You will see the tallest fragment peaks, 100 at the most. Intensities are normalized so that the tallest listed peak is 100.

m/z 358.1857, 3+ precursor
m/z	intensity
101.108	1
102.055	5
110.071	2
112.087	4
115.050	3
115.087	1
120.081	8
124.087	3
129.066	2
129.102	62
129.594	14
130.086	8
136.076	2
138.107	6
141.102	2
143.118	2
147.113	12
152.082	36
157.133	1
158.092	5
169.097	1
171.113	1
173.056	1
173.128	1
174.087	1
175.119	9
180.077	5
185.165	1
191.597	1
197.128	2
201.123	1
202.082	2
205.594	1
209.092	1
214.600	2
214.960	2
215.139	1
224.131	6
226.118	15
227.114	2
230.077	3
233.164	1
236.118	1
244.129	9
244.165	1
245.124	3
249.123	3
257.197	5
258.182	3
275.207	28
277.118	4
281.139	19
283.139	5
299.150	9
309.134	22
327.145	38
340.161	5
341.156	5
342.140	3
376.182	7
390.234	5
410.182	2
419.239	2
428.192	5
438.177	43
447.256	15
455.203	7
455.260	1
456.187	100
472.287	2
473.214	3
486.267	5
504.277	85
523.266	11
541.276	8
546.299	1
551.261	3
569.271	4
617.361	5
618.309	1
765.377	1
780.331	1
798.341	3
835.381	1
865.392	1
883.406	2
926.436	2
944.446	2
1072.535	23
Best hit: [Acetyl]-HFEIGGDKK [90%]
Calculated mass: 1071.5349 Da
Backbone bonds with an ion: 8 of 8
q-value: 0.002
Measured neutral mass: 1071.535 Da
Order not fixed by the main ion series: none
Peaks accounted for:
101.108	immonium K
102.055	immonium E
110.071	immonium H
115.050	int. GG
120.081	immonium F
129.102	y1-18
129.594	y2-17(2+)
130.086	y1-17
138.107	y2(2+)
143.118	int. IG-28
147.113	y1
152.082	a1
171.113	int. IG
173.056	int. GD
180.077	b1
224.131	y4(2+)
230.077	int. GGD
244.129	y5-17(2+)
249.123	int. FE-28
257.197	y2-18
258.182	y2-17
275.207	y2
277.118	int. FE
299.150	a2
309.134	b2-18
327.145	b2
390.234	y3
428.192	a3
438.177	b3-18
447.256	y4
455.203	b8-17(2+)
456.187	b3
486.267	y5-18
504.277	y5
541.276	a4
551.261	b4-18
569.271	b4
617.361	y6
780.331	b7-18
798.341	b7
926.436	b8
1072.535	parent

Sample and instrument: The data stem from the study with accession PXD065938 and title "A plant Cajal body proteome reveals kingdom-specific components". Derived from Nicotiana benthamiana. Experimental condition: material: leaf; extract: streptavidin-enriched biotinylated proteins; treatment: biotin labelling; method: Q Exactive HF, top7; pooled peak list. The proteins were cleaved with trypsin. Where isotope peaks gave a fragment's charge, it was converted to its singly charged m/z.